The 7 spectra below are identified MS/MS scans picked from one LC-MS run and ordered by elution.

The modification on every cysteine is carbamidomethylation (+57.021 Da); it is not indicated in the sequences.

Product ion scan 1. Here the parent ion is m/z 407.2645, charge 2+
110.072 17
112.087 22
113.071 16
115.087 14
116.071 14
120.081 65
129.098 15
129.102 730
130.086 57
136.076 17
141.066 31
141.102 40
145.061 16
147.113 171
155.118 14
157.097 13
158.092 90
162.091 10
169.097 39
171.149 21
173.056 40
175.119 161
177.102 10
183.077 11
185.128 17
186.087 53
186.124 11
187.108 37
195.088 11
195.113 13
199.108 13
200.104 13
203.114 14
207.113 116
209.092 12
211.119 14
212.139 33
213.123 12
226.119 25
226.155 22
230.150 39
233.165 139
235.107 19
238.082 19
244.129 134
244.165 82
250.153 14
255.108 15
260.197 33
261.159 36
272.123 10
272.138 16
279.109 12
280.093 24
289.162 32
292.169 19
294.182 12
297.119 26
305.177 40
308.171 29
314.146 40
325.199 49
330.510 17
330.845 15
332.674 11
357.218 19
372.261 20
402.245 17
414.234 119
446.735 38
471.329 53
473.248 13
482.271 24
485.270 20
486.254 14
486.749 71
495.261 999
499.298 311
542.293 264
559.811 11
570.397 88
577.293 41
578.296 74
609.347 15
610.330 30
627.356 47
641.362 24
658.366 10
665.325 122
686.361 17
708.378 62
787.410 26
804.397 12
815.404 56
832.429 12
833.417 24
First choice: SGVVVKPK
Chance of being right: 90%
Monoisotopic mass: 812.5120 Da; Protein: D-lactate dehydrogenase (A0A0F7STB0); Residues: 84-91; Taxon: Phaffia rhodozyma; Residues whose order the peaks leave open: S1-G2
Labelled peaks: 129.102 y1-H2O | 147.113 y1 | 244.129 b3 | 570.397 y5 | 244.165 y2 | 130.086 y1-NH3 | 471.329 y4 | 226.119 b3-H2O | 226.155 y2-H2O | 372.261 y3 | 145.061 b2

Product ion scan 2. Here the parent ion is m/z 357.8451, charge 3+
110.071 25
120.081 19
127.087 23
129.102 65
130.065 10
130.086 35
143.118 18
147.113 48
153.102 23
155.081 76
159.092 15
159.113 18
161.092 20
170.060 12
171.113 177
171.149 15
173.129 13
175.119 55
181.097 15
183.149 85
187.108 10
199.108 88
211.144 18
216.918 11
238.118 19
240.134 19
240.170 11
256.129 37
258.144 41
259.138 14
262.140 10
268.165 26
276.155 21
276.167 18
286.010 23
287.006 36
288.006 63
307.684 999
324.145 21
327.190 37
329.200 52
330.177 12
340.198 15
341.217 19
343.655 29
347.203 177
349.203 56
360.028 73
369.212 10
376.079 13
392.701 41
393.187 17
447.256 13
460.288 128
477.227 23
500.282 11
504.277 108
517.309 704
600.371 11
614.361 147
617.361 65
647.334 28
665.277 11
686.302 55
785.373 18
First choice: TWHGNSIEK
Chance of being right: 90%
Monoisotopic mass: 1070.5145 Da; Protein: TPR-containing nuclear phosphoprotein that regulates K( ) uptake (A0A0F7SEY4); Residues: 479-487; Taxon: Phaffia rhodozyma; Residues whose order the peaks leave open: T1-W2, G4-I7
Labelled peaks: 129.102 y1-H2O | 147.113 y1 | 392.701 y7^2+ | 258.144 y2-H2O | 130.086 y1-NH3 | 647.334 y6 | 110.071 H immonium | 477.227 y8-NH3^2+ | 276.155 y2 | 159.092 W immonium | 665.277 b6-H2O
Further peaks fit a co-eluting peptide: TPGLATR (2+, m/z 358.21): 175.119 y1 | 199.108 b2 | 256.129 b3 | 276.167 y2 | 347.203 y3 | 369.212 b4 | 460.288 y4 | 517.309 y5 | 614.361 y6

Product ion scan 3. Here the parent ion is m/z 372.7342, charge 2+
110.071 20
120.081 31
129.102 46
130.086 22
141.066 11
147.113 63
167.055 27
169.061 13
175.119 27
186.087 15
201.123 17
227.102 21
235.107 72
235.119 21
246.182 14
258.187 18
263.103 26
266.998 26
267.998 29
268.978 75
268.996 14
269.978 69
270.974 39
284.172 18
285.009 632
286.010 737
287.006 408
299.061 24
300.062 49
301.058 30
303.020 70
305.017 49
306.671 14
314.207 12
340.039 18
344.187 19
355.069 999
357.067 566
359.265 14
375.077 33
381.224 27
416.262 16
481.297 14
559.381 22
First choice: GQTVLVK
Chance of being right: 90%
Monoisotopic mass: 743.4541 Da; Protein: D-aspartate oxidase (A0A0F7SW68); Residues: 206-212; Taxon: Phaffia rhodozyma; Residues whose order the peaks leave open: G1-Q2, T3-V4
Labelled peaks: 147.113 y1 | 129.102 y1-H2O | 559.381 y5 | 130.086 y1-NH3 | 186.087 b2 | 246.182 y2 | 359.265 y3 | 169.061 b2-NH3

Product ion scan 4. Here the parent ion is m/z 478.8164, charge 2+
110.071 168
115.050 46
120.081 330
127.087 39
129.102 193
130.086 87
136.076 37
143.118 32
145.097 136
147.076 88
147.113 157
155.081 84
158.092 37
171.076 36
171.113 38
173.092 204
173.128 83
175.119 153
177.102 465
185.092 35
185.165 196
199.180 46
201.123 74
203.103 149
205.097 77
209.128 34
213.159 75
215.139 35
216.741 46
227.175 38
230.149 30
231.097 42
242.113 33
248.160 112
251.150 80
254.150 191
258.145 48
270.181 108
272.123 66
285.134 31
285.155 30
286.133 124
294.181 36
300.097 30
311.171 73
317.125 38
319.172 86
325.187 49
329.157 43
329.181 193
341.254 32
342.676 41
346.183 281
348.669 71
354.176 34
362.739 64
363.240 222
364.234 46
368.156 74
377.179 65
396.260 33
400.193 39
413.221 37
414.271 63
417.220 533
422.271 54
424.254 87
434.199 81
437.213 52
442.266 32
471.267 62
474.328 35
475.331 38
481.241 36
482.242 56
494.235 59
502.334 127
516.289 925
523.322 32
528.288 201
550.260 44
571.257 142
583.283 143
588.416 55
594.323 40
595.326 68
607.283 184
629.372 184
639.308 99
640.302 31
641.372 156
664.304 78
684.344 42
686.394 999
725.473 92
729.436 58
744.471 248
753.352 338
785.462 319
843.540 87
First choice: IVK(gg)TILR
Chance of being right: 90%
Monoisotopic mass: 955.6179 Da; Protein: allantoinase (A0A0F7SQM0); Residues: 438-444; Taxon: Phaffia rhodozyma; Residues whose order the peaks leave open: T4-L6
Labelled peaks: 744.471 y5 | 185.165 a2 | 175.119 y1 | 502.334 y4 | 843.540 y6 | 213.159 b2 | 422.271 y6^2+ | 158.092 y1-NH3
Further peaks fit a co-eluting peptide: ATVGIVAGGGR (2+, m/z 479.28): 173.092 b2 | 329.181 b4 | 346.183 y4 | 417.220 y5 | 442.266 b5 | 516.289 y6 | 629.372 y7 | 686.394 y8 | 785.462 y9

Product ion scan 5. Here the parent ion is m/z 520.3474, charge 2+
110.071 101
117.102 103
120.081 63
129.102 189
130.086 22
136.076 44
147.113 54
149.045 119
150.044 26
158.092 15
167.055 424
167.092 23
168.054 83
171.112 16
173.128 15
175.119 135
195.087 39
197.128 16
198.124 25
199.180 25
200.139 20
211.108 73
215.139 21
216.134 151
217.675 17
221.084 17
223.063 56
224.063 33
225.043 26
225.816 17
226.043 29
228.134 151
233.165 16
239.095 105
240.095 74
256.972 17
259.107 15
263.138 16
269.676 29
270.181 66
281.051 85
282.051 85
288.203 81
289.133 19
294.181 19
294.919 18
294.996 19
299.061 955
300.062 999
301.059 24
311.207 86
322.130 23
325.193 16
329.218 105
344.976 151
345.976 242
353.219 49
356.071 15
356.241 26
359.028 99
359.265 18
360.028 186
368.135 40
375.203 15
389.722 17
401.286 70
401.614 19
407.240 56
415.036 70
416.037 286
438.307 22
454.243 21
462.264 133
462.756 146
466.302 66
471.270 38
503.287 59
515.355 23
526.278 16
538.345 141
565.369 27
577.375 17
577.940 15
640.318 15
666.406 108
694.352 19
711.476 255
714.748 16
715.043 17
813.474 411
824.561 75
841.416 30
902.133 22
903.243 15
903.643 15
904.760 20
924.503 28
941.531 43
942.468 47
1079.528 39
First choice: SKLPVGVIVK
Chance of being right: 90%
Monoisotopic mass: 1038.6801 Da; Protein: Uncharacterized conserved protein (A0A0F7SL98); Residues: 192-201; Taxon: Phaffia rhodozyma; Residues whose order the peaks leave open: S1-K2, P4-V5, G6-V7, I8-V9
Labelled peaks: 711.476 y7 | 129.102 y1-H2O | 216.134 b2 | 329.218 b3 | 311.207 b3-H2O | 824.561 y8 | 147.113 y1 | 356.241 y7^2+ | 198.124 b2-H2O | 515.355 y5 | 130.086 y1-NH3 | 359.265 y3

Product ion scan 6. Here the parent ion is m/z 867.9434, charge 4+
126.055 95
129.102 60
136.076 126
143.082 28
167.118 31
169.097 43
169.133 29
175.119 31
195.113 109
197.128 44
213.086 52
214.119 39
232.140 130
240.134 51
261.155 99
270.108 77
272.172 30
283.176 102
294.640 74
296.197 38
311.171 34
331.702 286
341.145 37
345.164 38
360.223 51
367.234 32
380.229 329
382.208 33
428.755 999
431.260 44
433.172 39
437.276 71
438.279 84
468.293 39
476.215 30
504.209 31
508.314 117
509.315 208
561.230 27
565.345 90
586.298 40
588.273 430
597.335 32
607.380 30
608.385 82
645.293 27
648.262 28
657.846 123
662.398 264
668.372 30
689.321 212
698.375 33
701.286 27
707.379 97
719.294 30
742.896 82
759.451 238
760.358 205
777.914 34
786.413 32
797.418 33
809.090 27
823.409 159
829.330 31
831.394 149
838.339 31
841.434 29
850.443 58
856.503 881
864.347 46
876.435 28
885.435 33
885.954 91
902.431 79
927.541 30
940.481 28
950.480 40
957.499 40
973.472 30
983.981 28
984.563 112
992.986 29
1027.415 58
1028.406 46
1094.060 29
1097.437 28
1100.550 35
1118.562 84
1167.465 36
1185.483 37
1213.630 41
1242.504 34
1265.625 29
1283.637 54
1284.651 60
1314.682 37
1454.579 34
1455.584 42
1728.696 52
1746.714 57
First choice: TPTAPHFAPPTPVVASQAEASKPAAAAAAATPSGDGR
Chance of being right: 99%
Monoisotopic mass: 3467.7433 Da; Protein: ornithine carbamoyltransferase (A0A0F7SHH6); Residues: 209-245; Taxon: Phaffia rhodozyma; Residues whose order the peaks leave open: T1-A8, P9-T11, P12-V13, A20-K22, P23-A25, P32-D35
Labelled peaks: 588.273 y6 | 689.321 y7 | 760.358 y8 | 823.409 b8 | 831.394 y9 | 232.140 y2 | 657.846 b13^2+ | 707.379 b14^2+ | 885.954 b18^2+ | 1118.562 b11 | 742.896 b15^2+ | 902.431 y10 | 294.640 y6^2+ | 1284.651 y15 M+1 | 850.443 b17^2+ | 1283.637 y15 | 240.134 int. PAA | 950.480 b19^2+ | 214.119 int. AAA | 345.164 y7^2+ | 296.197 int. PVV | 1314.682 b13 | 1100.550 b11-H2O | 311.171 int. PAAA | 382.208 int. PAAAA | 698.375 b14-H2O^2+ | 885.435 y20^2+ | 786.413 b16^2+ | 367.234 int. PVVA | 175.119 y1 | 973.472 y11 | 992.986 y22^2+ | 841.434 b17-H2O^2+ | 1265.625 y15-H2O | 876.435 y20-H2O^2+ | 983.981 y22-H2O^2+ | 809.090 b25^3+

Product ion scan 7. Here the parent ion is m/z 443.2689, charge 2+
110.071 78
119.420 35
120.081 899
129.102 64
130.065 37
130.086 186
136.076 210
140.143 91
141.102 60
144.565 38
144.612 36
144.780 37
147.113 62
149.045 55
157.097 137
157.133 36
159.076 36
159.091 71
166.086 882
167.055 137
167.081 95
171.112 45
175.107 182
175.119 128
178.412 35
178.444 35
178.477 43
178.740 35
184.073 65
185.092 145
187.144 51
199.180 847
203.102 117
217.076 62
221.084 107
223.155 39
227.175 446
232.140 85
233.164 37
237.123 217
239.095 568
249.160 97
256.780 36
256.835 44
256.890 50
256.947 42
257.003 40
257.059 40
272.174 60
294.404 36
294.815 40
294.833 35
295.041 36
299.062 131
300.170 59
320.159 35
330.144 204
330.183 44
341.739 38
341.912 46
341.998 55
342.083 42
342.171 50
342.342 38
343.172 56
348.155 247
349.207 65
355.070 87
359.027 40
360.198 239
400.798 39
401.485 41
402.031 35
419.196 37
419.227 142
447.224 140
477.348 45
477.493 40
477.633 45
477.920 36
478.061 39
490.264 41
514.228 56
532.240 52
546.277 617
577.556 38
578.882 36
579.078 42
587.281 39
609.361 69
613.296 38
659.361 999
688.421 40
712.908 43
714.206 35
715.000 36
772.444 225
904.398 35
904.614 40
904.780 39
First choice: LLLWQGR
Chance of being right: 99%
Monoisotopic mass: 884.5232 Da; Protein: Uncharacterized conserved protein, contains TPR repeats (A0A0F7SP13); Residues: 887-893; Taxon: Phaffia rhodozyma; Residues whose order the peaks leave open: none
Labelled peaks: 659.361 y5 | 199.180 a2 | 546.277 y4 | 227.175 b2 | 360.198 y3 | 772.444 y6 | 175.119 y1 | 232.140 y2 | 159.091 W immonium | 343.172 y3-NH3 | 330.183 y5^2+

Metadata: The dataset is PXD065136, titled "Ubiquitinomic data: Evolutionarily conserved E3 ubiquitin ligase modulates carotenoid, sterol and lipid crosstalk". The specimen is from Phaffia rhodozyma. Sample details: strain: CBS 6938; material: cells; time: 12 h culture; extract: K-ε-GG ubiquitin remnant peptide enrichment. Digested with trypsin. Instrument and fragmentation method: Q Exactive HF-X, HCD.